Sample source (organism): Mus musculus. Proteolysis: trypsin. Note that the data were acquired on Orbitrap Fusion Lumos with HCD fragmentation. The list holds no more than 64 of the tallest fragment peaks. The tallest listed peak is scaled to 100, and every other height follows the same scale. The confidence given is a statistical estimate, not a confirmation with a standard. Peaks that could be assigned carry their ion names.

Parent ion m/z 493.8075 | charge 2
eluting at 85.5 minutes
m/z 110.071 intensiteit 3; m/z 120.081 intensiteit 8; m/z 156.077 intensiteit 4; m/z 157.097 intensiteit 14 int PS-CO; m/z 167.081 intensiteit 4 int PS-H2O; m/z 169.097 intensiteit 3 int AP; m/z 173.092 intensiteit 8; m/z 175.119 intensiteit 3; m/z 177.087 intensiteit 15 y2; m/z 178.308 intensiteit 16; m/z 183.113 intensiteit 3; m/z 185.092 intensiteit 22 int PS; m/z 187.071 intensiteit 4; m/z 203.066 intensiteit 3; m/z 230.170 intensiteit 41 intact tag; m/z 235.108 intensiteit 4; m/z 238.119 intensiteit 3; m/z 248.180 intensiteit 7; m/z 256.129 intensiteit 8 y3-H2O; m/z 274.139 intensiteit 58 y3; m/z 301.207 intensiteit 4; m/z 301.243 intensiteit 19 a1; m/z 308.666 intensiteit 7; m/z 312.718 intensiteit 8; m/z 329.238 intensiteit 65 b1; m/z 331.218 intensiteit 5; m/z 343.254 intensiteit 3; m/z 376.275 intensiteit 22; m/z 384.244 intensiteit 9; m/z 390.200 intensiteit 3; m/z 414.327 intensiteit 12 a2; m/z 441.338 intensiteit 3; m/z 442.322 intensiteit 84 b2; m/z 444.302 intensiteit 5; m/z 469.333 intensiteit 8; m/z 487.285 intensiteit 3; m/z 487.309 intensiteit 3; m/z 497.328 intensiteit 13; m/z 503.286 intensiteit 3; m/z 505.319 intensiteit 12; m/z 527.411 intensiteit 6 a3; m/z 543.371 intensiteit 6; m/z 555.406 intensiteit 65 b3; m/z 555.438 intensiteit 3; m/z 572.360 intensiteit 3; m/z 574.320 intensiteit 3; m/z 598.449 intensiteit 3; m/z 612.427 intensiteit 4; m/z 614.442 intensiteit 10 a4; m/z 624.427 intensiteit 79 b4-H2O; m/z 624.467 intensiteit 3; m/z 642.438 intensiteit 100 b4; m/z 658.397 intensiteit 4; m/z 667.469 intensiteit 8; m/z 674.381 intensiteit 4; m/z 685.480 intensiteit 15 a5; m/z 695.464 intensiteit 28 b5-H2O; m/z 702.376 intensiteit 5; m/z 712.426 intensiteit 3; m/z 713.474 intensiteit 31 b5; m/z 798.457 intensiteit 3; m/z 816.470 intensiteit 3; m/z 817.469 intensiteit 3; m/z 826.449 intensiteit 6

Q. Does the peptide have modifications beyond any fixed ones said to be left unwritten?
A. Yes, the peptide bears a TMT 6/10/11-plex tag on the N-terminus.

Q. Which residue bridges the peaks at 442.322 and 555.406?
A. The residue mass of leucine or isoleucine (L/I) is 113.084, which matches the gap of 113.084.

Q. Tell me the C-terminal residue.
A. Alanine, i.e. A.

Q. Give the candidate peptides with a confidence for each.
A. (+229.16)-VIISAPSA
Confidence: 0.99

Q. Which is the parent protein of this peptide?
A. Glyceraldehyde-3-phosphate dehydrogenase (Gapdh, P16858), residues 117 to 124 (not unique: other genes encoding it, 4).

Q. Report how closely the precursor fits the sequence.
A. Calculated m/z 493.8078 implies an error of -0.6 ppm.